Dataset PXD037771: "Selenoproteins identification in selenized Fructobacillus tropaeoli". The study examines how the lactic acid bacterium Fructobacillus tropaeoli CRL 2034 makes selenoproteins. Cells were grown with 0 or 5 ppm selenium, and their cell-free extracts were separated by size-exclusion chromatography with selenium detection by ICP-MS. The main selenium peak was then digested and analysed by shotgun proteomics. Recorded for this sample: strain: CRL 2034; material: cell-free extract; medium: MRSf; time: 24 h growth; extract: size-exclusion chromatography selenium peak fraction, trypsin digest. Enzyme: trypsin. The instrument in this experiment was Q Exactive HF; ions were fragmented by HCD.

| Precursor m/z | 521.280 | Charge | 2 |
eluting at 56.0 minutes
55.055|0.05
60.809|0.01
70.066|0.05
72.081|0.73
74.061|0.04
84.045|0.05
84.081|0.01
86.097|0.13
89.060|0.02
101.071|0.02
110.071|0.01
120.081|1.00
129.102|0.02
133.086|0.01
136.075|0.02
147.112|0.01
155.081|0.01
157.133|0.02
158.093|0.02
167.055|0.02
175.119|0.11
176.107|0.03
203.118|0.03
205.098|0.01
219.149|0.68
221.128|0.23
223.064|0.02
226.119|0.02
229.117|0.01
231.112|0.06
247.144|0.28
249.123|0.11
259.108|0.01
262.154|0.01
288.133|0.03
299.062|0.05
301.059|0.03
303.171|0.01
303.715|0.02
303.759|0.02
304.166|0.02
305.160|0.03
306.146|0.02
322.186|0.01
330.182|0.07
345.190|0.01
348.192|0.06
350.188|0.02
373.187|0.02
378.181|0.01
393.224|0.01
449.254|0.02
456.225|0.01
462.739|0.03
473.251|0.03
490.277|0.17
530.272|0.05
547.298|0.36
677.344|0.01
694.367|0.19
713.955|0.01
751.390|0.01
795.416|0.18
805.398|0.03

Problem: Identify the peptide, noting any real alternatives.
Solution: VFTFGPAFR, probability 0.99

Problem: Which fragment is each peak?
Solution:
  70.066 imm P
  72.081 imm V
  74.061 imm T
  120.081 imm F
  155.081 internal-GP
  158.093 y1-NH3
  175.119 y1
  205.098 internal-FG
  219.149 a2
  221.128 internal-FT-CO
  226.119 internal-GPA
  231.112 internal-FT-H2O
  247.144 b2
  249.123 internal-FT
  288.133 internal-TFG-H2O
  305.160 y2-NH3
  306.146 internal-TFG
  322.186 y2
  330.182 b3-H2O
  348.192 b3
  373.187 internal-FGPA
  393.224 y3
  462.739 y8-H2O++
  473.251 y4-NH3
  490.277 y4
  530.272 y5-NH3
  547.298 y5
  677.344 y6-NH3
  694.367 y6
  795.416 y7

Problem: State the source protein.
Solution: Asparagine--tRNA ligase (asnS, A0A3F3H614), residues 204 to 212.

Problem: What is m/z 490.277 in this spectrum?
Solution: m/z 490.277 is due to y4, that is, the last 4 residues (PAFR), charge 1+.

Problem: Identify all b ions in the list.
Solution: b2 and b3.